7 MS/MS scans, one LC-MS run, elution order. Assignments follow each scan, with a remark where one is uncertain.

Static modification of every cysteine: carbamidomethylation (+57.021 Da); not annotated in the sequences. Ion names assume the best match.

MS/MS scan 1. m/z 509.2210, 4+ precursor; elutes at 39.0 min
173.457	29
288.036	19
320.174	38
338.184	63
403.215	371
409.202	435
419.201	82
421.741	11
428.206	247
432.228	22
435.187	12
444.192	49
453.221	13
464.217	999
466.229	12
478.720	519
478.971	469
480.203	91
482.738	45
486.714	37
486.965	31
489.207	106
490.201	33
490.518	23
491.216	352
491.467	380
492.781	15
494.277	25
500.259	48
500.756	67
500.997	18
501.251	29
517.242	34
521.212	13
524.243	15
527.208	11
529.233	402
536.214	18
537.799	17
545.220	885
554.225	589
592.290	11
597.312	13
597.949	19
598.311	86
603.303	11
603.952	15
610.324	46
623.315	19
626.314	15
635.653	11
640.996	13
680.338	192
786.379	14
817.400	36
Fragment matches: none
Peptide candidates: no confident match

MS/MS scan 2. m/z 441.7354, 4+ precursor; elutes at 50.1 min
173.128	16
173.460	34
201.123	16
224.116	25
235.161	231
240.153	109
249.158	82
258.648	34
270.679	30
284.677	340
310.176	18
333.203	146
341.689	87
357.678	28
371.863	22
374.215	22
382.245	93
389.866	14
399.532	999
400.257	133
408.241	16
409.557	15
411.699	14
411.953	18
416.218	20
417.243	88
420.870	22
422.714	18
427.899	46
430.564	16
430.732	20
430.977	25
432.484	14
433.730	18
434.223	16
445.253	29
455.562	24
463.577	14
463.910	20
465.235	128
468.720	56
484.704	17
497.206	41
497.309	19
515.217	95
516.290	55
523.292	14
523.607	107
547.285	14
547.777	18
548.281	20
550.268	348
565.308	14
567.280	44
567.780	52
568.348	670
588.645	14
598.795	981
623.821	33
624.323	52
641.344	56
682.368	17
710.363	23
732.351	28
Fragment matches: 400.26 (y4) | 497.31 (y5 +P) | 249.16 (y5^2+) | 568.35 (y6 +A) | 284.68 (y6^2+) | 430.73 (y8^2+ +YE) | 598.80 (b10^2+) | 382.25 (y4-18) | 588.65 (p^3+)
Peptide candidates:
  VKNGLNFMYEAPPGVK - 65%

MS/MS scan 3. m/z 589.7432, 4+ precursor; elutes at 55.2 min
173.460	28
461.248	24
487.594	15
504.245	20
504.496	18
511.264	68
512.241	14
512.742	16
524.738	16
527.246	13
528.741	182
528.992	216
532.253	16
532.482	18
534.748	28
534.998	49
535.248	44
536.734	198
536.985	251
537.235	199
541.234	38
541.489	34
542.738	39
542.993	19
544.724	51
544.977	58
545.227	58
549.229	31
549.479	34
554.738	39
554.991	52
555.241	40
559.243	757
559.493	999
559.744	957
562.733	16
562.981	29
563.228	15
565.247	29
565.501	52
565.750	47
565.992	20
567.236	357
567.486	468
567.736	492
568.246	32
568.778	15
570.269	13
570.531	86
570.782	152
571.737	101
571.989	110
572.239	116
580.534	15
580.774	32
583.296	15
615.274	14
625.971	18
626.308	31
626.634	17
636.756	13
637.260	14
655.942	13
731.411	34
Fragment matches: none
Peptide candidates: no peptide assigned

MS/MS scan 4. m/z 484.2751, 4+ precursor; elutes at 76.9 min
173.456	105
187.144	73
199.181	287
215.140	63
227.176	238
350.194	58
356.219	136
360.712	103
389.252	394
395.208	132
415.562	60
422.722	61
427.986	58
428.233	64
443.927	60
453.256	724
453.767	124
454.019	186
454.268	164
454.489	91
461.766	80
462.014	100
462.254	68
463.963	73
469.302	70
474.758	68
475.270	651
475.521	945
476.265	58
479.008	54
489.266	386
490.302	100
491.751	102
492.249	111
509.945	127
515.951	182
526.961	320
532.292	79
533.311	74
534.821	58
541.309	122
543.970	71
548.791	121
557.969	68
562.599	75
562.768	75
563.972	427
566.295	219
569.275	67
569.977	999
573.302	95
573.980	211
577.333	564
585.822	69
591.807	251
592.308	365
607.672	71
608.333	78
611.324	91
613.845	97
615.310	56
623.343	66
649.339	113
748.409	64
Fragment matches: none
Peptide candidates: unknown

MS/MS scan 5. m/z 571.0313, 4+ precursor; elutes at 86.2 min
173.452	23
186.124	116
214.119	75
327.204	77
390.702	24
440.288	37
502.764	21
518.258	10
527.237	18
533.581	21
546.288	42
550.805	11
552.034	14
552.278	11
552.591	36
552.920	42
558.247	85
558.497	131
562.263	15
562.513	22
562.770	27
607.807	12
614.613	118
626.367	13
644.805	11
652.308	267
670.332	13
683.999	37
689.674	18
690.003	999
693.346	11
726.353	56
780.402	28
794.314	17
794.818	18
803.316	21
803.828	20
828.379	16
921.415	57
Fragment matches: none
Peptide candidates: no peptide assigned

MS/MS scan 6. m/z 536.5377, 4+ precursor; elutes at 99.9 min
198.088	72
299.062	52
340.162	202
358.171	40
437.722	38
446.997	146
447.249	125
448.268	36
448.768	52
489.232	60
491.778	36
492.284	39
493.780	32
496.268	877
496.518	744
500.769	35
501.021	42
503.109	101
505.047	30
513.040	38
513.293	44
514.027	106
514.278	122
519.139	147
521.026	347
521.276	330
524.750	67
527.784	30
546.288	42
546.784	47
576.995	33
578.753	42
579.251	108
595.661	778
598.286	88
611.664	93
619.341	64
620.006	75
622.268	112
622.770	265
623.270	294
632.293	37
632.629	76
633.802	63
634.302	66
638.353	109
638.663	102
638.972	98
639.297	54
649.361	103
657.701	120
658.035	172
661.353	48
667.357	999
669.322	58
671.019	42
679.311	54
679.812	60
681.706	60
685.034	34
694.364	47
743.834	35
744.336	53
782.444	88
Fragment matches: none
Peptide candidates: no reliable match

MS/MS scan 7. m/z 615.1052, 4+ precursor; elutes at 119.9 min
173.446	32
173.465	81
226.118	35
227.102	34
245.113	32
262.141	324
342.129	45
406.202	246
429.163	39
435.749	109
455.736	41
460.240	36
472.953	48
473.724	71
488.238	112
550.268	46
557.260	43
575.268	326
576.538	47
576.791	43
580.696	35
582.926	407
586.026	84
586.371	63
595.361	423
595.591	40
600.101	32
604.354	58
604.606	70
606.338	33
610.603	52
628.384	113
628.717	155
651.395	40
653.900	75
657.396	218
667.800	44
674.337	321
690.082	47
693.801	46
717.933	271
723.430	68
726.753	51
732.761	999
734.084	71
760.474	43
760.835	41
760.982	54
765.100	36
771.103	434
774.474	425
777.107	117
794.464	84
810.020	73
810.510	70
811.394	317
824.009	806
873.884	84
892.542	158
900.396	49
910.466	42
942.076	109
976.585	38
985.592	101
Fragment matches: none
Peptide candidates: none found

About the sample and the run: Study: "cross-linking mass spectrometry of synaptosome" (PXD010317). The sample material stems from Mus musculus. The sample: run type: fraction series; strain: C57BL/6; material: cerebellum; extract: synaptosome fraction; treatment: DSSO cross-linking; fraction: SCX fraction 18. The proteins had been digested by trypsin. Acquisition: CID on LTQ Orbitrap Elite.